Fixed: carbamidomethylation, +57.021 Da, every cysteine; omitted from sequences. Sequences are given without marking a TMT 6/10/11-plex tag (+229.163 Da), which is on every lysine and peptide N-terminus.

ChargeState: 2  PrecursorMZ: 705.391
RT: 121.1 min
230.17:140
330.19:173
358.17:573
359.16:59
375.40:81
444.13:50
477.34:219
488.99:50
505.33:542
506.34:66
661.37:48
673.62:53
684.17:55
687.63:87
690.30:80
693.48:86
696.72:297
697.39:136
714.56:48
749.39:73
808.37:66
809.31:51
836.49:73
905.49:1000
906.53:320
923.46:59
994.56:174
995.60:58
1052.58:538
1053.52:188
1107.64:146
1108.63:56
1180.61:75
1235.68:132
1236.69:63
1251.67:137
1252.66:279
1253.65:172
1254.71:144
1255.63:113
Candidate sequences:
1. QFPFSSALQR - 99%
Explained intensity: 73%
Bonds covered: 9 of 9
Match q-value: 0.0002
Neutral mass: 1408.767 Da
Order taken from the database: none
Assignments:
230.17:140 ?
330.19:173 a1+
358.17:573 b1+
359.16:59 b1+ M+1
375.40:81 ?
444.13:50 ?
477.34:219 a2+
488.99:50 ?
505.33:542 b2+
506.34:66 b2+ M+1
661.37:48 y6+
673.62:53 ?
684.17:55 ?
687.63:87 ?
690.30:80 ?
693.48:86 ?
696.72:297 p-H2O++
697.39:136 ?
714.56:48 ?
749.39:73 b4+
808.37:66 y7+
809.31:51 ?
836.49:73 b5+
905.49:1000 y8+
906.53:320 y8+ M+1
923.46:59 b6+
994.56:174 b7+
995.60:58 b7+ M+1
1052.58:538 y9+
1053.52:188 y9+ M+1
1107.64:146 b8+
1108.63:56 b8+ M+1
1180.61:75 ?
1235.68:132 b9+
1236.69:63 b9+ M+1
1251.67:137 ?
1252.66:279 ?
1253.65:172 ?
1254.71:144 ?
1255.63:113 ?

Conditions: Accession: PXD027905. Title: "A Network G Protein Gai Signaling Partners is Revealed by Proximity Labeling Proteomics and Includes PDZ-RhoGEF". In terms of species, the sample is from Homo sapiens. The study used BioID2 proximity labeling in intact cells to find proteins that selectively interact with the GTP-bound (active) form of Gαi1. Biotinylated proteins from cells expressing BioID2-tagged Gαi1 constructs, including a constitutively active mutant, were compared by TMT 10-plex quantitative proteomics. All conditions are multiplexed in one pooled, fractionated sample. Digest: trypsin. MS instrument: Orbitrap Fusion | fragmentation: CID. Fragment masses are of low resolution, good to about 0.5 m/z.